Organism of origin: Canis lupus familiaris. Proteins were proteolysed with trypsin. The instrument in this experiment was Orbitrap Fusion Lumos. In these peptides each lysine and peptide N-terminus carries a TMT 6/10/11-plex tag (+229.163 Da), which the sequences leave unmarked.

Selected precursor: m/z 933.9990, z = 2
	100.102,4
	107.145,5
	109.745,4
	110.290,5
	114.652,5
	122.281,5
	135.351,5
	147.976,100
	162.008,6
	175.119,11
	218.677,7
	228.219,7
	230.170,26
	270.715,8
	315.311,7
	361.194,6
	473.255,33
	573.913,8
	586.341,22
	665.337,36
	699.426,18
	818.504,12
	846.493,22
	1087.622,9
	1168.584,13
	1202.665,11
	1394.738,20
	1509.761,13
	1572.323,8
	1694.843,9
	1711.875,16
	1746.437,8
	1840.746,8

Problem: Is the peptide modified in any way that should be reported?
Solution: None.

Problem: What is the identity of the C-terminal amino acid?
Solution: Arginine, i.e. R.

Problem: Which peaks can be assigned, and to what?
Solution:
175.12: y1
665.34: y5
1168.58: y9
1394.74: y11
1509.76: y12
473.26: b2
586.34: b3
699.43: b4
846.49: b5
1087.62: b7
1202.67: b8
818.50: a5
230.17: tag ion

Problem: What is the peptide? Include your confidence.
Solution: QDLLFLQDQQSFR (0.99)

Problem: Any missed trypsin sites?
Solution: There are none.

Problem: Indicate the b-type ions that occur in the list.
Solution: b2, b3, b4, b5, b7 and b8.

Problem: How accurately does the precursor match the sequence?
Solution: Calc. m/z 933.9992, error -0.2 ppm.